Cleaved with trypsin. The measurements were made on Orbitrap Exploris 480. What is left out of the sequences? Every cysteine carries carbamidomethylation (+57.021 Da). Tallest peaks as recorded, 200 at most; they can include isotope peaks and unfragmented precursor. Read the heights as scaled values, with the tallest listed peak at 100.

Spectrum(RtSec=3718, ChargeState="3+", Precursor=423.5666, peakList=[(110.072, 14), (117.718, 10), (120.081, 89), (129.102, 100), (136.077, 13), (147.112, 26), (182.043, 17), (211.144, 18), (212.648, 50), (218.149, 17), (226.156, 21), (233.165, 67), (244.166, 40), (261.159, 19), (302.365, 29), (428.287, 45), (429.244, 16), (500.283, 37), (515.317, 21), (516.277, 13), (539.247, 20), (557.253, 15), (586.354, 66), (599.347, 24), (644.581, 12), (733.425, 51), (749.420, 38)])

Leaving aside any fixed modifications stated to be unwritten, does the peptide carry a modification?
No modifications to list.

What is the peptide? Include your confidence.
EEINALVAGQPK, 99%

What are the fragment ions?
y1-H2O 129.10 | y1 147.11 | y2-H2O 226.16 | y2 244.17 | y4 429.24 | y5 500.28 | b5-H2O 539.25 | b5 557.25 | y6 599.35

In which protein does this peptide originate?
Glycine dehydrogenase (decarboxylating), mitochondrial (GCV2, P49095), residues 950 to 961.

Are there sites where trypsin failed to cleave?
It has none.

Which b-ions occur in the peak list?
b5.